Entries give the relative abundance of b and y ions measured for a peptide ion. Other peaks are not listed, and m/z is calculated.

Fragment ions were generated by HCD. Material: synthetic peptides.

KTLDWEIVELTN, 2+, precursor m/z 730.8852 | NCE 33
133.061 30 y1
230.150 4 b2
234.108 58 y2
343.234 7 b3
347.193 9 y3
387.195 5 b6^2
443.737 11 b7^2
458.261 25 b4
476.235 3 y4
493.271 12 b8^2
557.793 13 b9^2
644.340 22 b5
664.858 13 b11^2
773.383 63 b6
886.467 100 b7
985.535 81 b8
1114.578 100 b9
1227.662 16 b10

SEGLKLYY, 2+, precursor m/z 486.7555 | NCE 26
182.081 58 y1
217.082 59 b2
274.103 10 b3
345.145 10 y2
387.187 5 b4
396.219 1 b7^2
458.229 2 y3
515.282 4 b5
586.324 14 y4
628.366 19 b6
699.408 6 y5
756.429 100 y6
791.430 50 b7
885.472 3 y7

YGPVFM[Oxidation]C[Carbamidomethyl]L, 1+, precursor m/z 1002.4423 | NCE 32
221.092 5 b2
292.133 100 y2
318.145 31 b3
417.213 25 b4
439.168 76 y3
564.282 25 b5
586.236 51 y4
711.317 17 b6
782.358 66 y6
839.379 11 y7
871.348 8 b7

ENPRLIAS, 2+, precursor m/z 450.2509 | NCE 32
106.050 43 y1
177.087 26 y2
244.093 10 b2
497.247 9 b4
559.356 2 y5
610.331 22 b5
656.409 100 y6
723.415 20 b6
794.452 10 b7

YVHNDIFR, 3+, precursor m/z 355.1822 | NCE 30
175.119 28 y1
257.624 2 b4^2
263.139 3 b2
315.138 5 b5^2
322.187 100 y2
400.198 10 b3
401.204 83 y6^2
435.271 25 y3
450.738 14 y7^2
514.241 3 b4
550.298 15 y4
629.268 11 b5
664.341 61 y5

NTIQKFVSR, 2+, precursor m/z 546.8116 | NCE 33
175.119 10 y1
216.098 41 b2
262.151 10 y2
318.695 1 y5^2
329.182 10 b3
361.219 12 y3
382.724 4 y6^2
439.266 12 y7^2
457.241 2 b4
489.790 14 y8^2
508.288 45 y4
636.383 57 y5
732.404 2 b6
764.441 100 y6
831.472 1 b7
877.525 49 y7
978.573 3 y8

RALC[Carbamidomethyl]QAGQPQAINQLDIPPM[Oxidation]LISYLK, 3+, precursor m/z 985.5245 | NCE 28
147.113 4 y1
260.197 3 y2
341.230 3 b3
350.682 1 b6^2
423.260 2 y3
443.222 2 b8^2
490.778 4 y8^2
491.748 1 b9^2
501.260 3 b4
510.292 14 y4
539.304 41 y9^2
555.777 8 b10^2
591.296 31 b11^2
623.376 2 y5
629.319 7 b5
647.838 8 b12^2
653.360 2 y11^2
700.356 10 b6
704.859 4 b13^2
736.460 2 y6
757.377 7 b7
768.889 21 b14^2
825.431 9 b15^2
882.944 7 b16^2
885.436 100 b8
939.486 4 b17^2
980.549 11 y8
982.489 4 b9
1035.569 2 y18^2
1077.601 100 y9
1110.547 14 b10
1166.599 2 b21^2
1181.584 20 b11
1190.685 10 y10
1266.657 8 b23^2
1294.668 25 b12
1305.712 18 y11
1408.711 7 b13
1418.796 10 y12
1546.855 2 y13
1660.898 6 y14
1764.881 5 b16
1877.965 5 b17

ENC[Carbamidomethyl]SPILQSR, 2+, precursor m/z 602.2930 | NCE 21
175.119 4 y1
244.093 11 b2
262.151 27 y2
357.219 10 y6^2
390.210 35 y3
400.735 3 y7^2
404.123 13 b3
480.750 15 y8^2
491.155 11 b4
503.294 41 y4
537.772 6 y9^2
616.378 5 y5
701.292 3 b6
713.430 100 y6
800.462 37 y7
814.376 5 b7
942.435 4 b8
960.493 18 y8

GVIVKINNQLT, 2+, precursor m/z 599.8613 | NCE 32
120.066 30 y1
157.097 53 b2
233.150 33 y2
270.181 100 b3
361.208 8 y3
369.250 32 b4
419.761 11 b8^2
483.790 12 b9^2
540.332 13 b10^2
610.429 33 b6
724.472 23 b7
830.473 45 y7
838.515 35 b8
929.541 37 y8
966.573 68 b9
1042.625 16 y9

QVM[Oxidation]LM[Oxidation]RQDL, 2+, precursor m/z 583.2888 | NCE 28
132.102 19 y1
228.134 42 b2
247.129 25 y2
266.148 4 y4^2
375.170 19 b3
396.208 17 y6^2
460.228 6 b7^2
469.725 29 y7^2
488.254 4 b4
517.742 44 b8^2
519.260 10 y8^2
531.289 92 y4
635.289 2 b5
678.324 88 y5
791.408 100 y6
919.449 4 b7
938.443 100 y7
1037.512 8 y8

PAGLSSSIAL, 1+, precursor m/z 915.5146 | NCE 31
169.097 13 b2
226.119 99 b3
339.203 88 b4
426.235 100 b5
513.267 29 b6
600.299 67 b7
713.383 38 b8
784.420 39 b9

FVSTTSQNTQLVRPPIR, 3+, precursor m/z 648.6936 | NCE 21
247.144 20 b2
334.176 3 b3
597.359 3 y10^2
661.389 5 y11^2
704.905 15 y12^2
755.428 14 y13^2
805.952 11 y14^2
849.468 100 y15^2
899.003 2 y16^2